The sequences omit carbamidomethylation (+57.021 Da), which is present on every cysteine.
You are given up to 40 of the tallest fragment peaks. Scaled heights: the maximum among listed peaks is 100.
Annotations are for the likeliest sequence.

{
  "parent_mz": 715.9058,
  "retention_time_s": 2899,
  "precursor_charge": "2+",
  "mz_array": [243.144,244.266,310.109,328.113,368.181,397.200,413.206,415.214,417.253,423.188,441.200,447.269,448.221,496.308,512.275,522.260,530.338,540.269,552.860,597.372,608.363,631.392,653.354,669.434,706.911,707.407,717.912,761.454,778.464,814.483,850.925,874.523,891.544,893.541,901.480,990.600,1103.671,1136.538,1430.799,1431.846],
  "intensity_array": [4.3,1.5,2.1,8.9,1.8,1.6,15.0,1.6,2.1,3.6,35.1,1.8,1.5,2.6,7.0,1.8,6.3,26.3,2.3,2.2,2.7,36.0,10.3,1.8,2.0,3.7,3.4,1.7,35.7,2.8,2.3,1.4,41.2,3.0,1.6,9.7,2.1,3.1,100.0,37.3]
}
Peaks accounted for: 1430.80 is prec, 891.54 is y7, 631.39 is y5, 778.46 is y6, 441.20 is b4, 540.27 is b5, 413.21 is a4, 653.35 is b6, 990.60 is y8, 328.11 is b3, 512.28 is a5, 530.34 is y4, 243.14 is NK internal, 423.19 is b4-H2O, 608.36 is y10-NH3 2+, 417.25 is y3, 310.11 is b3-H2O, 706.91 is prec-H2O 2+, 522.26 is b5-H2O, 901.48 is b8, 874.52 is y7-NH3
Interpretation: [Gln->pyro-Glu]-QSELVLFTLNKR
Est. probability: 99%
Other candidates: -
Calculated monoisotopic mass: 1429.7929 Da
Matched intensity: 82%
Cleavages seen: 7 of 11
Taxon: Flavobacterium johnsoniae
Residues whose order the peaks leave open: Q1-E3, N10-R12

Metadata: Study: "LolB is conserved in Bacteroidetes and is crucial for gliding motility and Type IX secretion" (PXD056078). This sample is of Flavobacterium johnsoniae origin. For digestion, trypsin was used. Instrument: timsTOF Pro.